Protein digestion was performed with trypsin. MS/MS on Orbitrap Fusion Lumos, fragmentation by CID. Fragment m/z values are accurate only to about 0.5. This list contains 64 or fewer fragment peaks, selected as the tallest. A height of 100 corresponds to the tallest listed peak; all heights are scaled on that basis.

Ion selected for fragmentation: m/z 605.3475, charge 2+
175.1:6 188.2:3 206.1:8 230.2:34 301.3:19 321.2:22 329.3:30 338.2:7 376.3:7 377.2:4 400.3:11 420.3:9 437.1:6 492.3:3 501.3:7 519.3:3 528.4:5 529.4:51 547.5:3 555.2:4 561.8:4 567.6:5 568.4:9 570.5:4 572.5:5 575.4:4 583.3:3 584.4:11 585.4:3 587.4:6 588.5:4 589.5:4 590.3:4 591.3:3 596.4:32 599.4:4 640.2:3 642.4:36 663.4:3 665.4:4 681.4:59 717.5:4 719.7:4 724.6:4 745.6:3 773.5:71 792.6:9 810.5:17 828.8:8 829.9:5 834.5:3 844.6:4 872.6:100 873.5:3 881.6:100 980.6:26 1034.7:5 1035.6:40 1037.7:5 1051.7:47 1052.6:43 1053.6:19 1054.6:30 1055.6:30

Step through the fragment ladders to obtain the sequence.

The precursor at m/z 605.3475 with charge 2+ has a neutral mass of 1208.680 Da.

We read the y series from the C-terminus, starting from water plus a proton (19.018):
y1 175.1: +156.1 = R
y2 338.2: +163.1 = Y
y4 568.4: +230.2 = a mass that would fit D + D, or E + T, or M + V
y5 681.4: +113.0 = L/I
y6 810.5: +129.1 = E
y7 881.6: +71.1 = A
Intact peptide (MH+) less the final y ion: 328.1 = V with the terminal +229.16

b ladder from the N-terminus, baseline proton = 1.007:
b1 329.3: +328.3 = V with the terminal +229.16
b2 400.3: +71.0 = A
b3 529.4: +129.1 = E
b4 642.4: +113.0 = L/I
b5 773.5: +131.1 = M
b6 872.6: +99.1 = V
b7 1035.6: +163.0 = Y
Whole peptide (MH+, less water) minus the last b ion: 156.1 = R

So the match is [TMT6plex]-VAELMVYR, and its mass works out to 1208.679 Da. The steps do not tell L from I, so the letters chosen there are not shown by the ladders.

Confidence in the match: confident, 99%
Peaks accounted for:
175.1 → y1
338.2 → y2
568.4 → y4
681.4 → y5
810.5 → y6
881.6 → y7
329.3 → b1
400.3 → b2
529.4 → b3
642.4 → b4
773.5 → b5
872.6 → b6
1035.6 → b7
321.2 → y2-NH3
420.3 → y3-NH3
663.4 → y5-H2O
301.3 → a1
501.3 → a3
844.6 → a6
596.4 → prec-H2O^2
873.5 → b6 M+1